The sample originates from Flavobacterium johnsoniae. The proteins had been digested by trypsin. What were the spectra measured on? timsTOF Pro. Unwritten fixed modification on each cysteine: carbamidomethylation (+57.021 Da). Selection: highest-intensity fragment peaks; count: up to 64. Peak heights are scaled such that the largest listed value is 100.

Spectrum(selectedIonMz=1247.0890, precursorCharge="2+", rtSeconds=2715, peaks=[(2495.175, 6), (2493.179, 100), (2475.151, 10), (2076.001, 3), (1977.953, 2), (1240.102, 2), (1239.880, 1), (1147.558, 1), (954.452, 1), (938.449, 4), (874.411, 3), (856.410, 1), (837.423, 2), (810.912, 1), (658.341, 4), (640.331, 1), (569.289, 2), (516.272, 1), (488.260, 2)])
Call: VTTDVAAN(+0.98)TSNYFAVTGDNGSLFK
Certainty: low
Other candidates: VTTDVAANTSN(+0.98)YFAVTGDNGSLFK (very low)
Interpreted peaks (first sequence):
y8	837.423
y9 +T	938.449
y19	1977.953
b5	516.272
b7 +AA	658.341
b9 +N(+0.98)T	874.411
b6-H2O	569.289
b7-H2O	640.331
b9-H2O	856.410
p	2493.179